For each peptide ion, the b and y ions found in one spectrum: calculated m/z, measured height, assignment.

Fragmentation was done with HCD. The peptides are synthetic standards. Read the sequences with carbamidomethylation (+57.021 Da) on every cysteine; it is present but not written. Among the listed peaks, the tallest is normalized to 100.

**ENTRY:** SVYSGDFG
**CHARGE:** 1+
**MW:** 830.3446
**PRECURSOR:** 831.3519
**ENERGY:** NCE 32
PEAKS
187.108 / 73% [b2];
223.108 / 100% [y2];
338.135 / 9% [y3];
350.171 / 46% [b3];
395.156 / 10% [y4];
437.203 / 13% [b4];
482.188 / 16% [y5];
609.251 / 13% [b6];
645.251 / 17% [y6]
$$$$

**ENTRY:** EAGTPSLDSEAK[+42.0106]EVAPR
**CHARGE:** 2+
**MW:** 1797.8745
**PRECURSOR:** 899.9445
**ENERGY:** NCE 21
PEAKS
272.172 / 23% [y2];
343.209 / 27% [y3];
359.156 / 19% [b4];
442.277 / 4% [y4];
571.320 / 8% [y5];
656.325 / 6% [b7];
720.870 / 100% [y13++];
741.425 / 8% [y6];
771.352 / 3% [b8];
799.905 / 10% [y15++];
812.462 / 7% [y7];
1028.537 / 10% [y9];
1143.564 / 19% [y10];
1256.648 / 7% [y11];
1343.680 / 3% [y12];
1440.733 / 46% [y13];
1456.680 / 7% [b14];
1527.717 / 6% [b15]
$$$$

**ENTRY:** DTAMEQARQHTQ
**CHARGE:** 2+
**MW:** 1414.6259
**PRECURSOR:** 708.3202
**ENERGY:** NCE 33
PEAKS
147.076 / 48% [y1];
217.082 / 63% [b2];
248.124 / 100% [y2];
288.119 / 98% [b3];
385.183 / 35% [y3];
419.159 / 28% [b4];
434.723 / 17% [y7++];
452.203 / 2% [b8++];
499.244 / 22% [y8++];
513.242 / 20% [y4];
548.202 / 20% [b5];
564.764 / 43% [y9++];
584.762 / 65% [b10++];
600.283 / 50% [y10++];
635.286 / 85% [b11++];
650.807 / 37% [y11++];
669.343 / 37% [y5];
740.380 / 63% [y6];
747.298 / 4% [b7];
868.438 / 74% [y7];
903.399 / 33% [b8];
997.481 / 87% [y8];
1031.458 / 52% [b9];
1128.521 / 41% [y9];
1168.516 / 41% [b10];
1199.559 / 20% [y10]
$$$$

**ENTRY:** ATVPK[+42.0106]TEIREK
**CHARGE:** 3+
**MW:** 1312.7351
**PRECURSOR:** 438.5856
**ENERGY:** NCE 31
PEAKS
147.113 / 2% [y1];
173.092 / 9% [b2];
273.174 / 1% [y4++];
369.213 / 2% [b4];
432.257 / 2% [y3];
473.272 / 8% [y7++];
521.798 / 100% [y8++];
545.341 / 7% [y4];
571.332 / 10% [y9++];
674.383 / 5% [y5];
775.431 / 27% [y6];
945.536 / 13% [y7];
1042.589 / 5% [y8]
$$$$

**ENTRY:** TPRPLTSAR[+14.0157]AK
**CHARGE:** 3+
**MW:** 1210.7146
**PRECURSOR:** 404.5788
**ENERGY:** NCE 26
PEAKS
147.113 / 2% [y1];
199.108 / 1% [b2];
226.634 / 4% [b4++];
230.156 / 1% [y4++];
273.672 / 12% [y5++];
283.176 / 9% [b5++];
324.195 / 13% [y6++];
333.700 / 6% [b6++];
355.209 / 6% [b3];
388.267 / 3% [y3];
429.264 / 1% [y8++];
452.262 / 2% [b4];
459.304 / 12% [y4];
507.314 / 13% [y9++];
533.312 / 6% [b10++];
546.336 / 56% [y5];
555.841 / 100% [y10++];
565.346 / 36% [b5];
647.383 / 19% [y6];
666.393 / 7% [b6];
857.520 / 2% [y8]
$$$$